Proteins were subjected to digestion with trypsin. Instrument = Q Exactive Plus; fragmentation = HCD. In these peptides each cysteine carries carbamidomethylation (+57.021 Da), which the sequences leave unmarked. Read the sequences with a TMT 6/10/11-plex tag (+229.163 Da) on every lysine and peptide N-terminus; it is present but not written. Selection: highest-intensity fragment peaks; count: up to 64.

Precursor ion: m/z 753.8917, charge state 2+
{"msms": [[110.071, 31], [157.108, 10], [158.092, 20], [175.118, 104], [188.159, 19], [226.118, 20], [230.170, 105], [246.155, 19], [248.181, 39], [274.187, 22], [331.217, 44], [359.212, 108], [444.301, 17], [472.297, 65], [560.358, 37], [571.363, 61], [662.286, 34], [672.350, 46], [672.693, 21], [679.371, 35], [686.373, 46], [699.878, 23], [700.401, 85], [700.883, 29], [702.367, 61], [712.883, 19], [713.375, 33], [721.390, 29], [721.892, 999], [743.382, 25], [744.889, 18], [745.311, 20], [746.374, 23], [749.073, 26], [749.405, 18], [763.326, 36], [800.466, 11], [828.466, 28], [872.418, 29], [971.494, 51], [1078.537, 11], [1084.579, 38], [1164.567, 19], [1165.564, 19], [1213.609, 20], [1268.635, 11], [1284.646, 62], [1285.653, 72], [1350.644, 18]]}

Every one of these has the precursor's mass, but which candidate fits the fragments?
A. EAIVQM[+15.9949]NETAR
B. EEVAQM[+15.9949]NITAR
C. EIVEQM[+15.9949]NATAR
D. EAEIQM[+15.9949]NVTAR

The answer is C. b and y ions matched in the spectrum: 3 for A, 3 for B, 7 for C and 3 for D.

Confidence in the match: 0.99
Ions assigned:
* 175.118 = y1
* 246.155 = y2
* 359.212 = b1
* 472.297 = b2
* 571.363 = b3
* 700.401 = b4
* 828.466 = b5
* 157.108 = y1-H2O
* 158.092 = y1-NH3
* 662.286 = y6-NH3
* 743.382 = y7-CH4SO
* 872.418 = y8-CH4SO
* 971.494 = y9-CH4SO
* 1084.579 = y10-CH4SO
* 331.217 = a1
* 444.301 = a2
* 800.466 = a5
* 721.892 = precursor-CH4SO++
* 744.889 = precursor-H2O++
* 230.170 = whole tag